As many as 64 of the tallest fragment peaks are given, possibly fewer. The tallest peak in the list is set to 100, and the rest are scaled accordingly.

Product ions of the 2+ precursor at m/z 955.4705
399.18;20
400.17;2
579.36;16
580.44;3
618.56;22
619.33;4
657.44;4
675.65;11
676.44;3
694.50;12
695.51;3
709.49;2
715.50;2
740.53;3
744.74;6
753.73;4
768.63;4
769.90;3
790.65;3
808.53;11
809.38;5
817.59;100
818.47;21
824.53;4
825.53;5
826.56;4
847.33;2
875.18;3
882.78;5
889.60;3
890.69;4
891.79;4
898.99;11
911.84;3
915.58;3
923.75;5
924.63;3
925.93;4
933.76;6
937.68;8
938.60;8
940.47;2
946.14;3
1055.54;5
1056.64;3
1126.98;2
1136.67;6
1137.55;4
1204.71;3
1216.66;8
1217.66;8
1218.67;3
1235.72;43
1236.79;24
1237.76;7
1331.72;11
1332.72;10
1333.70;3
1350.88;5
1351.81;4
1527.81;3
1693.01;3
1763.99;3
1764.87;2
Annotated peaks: 579.36 y5 | 694.50 y6 | 1136.67 y11 | 1235.72 y12 | 618.56 y12++ | 1350.88 y13 | 740.53 y14++ | 817.59 y16++ | 898.99 y17++ | 1216.66 b12 | 1331.72 b13 | 1693.01 b16 | 1763.99 b17 | 1217.66 y12-H2O | 808.53 y16-H2O++ | 657.44 b6-H2O | 1527.81 b15-H2O | 580.44 y5 iso1 | 695.51 y6 iso1 | 1137.55 y11 iso1 | 1236.79 y12 iso1 | 1351.81 y13 iso1 | 1764.87 b17 iso1
Putative peptide: IYPGEN(+0.98)VGRGGDDTLFAK (prob. 98%)
Mods: deamidation on N6 | Molecular formula: C84H128N22O29 | Cleavages seen: 10 of 17 | From protein: Large ribosomal subunit protein bL27 (rpmA, P05657) | Position in protein: 53-70 | Organism: Bacillus subtilis

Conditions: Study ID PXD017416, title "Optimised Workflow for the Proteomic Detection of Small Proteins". The material is from Bacillus subtilis subsp. subtilis str. 168. Sample details: strain: 168 trp+; material: cells (intracellular proteins); extract: Lys-C digest; method: LTQ Orbitrap Elite, CID. Fragmentation: CID. Fragment masses are of low resolution, good to about 0.5 m/z.